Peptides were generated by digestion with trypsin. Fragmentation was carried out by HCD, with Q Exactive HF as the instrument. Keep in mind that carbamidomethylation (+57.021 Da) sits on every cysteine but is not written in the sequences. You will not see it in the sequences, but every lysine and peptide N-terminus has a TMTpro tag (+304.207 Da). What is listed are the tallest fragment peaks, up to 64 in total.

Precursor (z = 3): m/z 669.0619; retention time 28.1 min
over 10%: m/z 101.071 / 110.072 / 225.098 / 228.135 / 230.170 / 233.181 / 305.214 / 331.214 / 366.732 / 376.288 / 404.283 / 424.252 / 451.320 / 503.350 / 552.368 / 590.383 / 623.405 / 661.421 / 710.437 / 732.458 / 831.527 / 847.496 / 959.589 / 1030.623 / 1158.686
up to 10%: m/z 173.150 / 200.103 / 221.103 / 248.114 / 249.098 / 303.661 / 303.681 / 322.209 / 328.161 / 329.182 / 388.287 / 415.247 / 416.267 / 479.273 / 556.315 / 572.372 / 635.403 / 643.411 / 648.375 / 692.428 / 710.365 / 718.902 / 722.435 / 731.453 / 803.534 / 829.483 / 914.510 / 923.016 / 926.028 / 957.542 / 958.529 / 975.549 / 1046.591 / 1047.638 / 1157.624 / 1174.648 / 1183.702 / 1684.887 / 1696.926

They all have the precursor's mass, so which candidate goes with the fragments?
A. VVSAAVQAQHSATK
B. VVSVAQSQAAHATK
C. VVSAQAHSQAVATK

Best fit: A
b and y ions matched to peaks: 19 for A, 6 for B and 7 for C.

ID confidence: almost certain
Matched peaks: 101.071 -> Q immonium, 110.072 -> H immonium, 200.103 -> internal QA, 225.098 -> internal HS, 228.135 -> internal VQ, 305.214 -> whole tag, 328.161 -> internal QAQ, 329.182 -> internal VSAA, 376.288 -> a1, 404.283 -> b1, 415.247 -> y5-H2O 2+, 424.252 -> y5 2+, 451.320 -> y1, 479.273 -> y6-H2O 2+, 503.350 -> b2, 552.368 -> y2, 572.372 -> b3-H2O, 590.383 -> b3, 623.405 -> y3, 643.411 -> b4-H2O, 648.375 -> b10 2+, 661.421 -> b4, 692.428 -> y4-H2O, 710.437 -> y4, 718.902 -> b12-NH3 2+, 732.458 -> b5, 803.534 -> a6, 829.483 -> y5-H2O, 831.527 -> b6, 847.496 -> y5, 957.542 -> y6-H2O, 958.529 -> y6-NH3, 959.589 -> b7, 975.549 -> y6, 1030.623 -> b8, 1046.591 -> y7, 1157.624 -> y8-NH3, 1158.686 -> b9, 1174.648 -> y8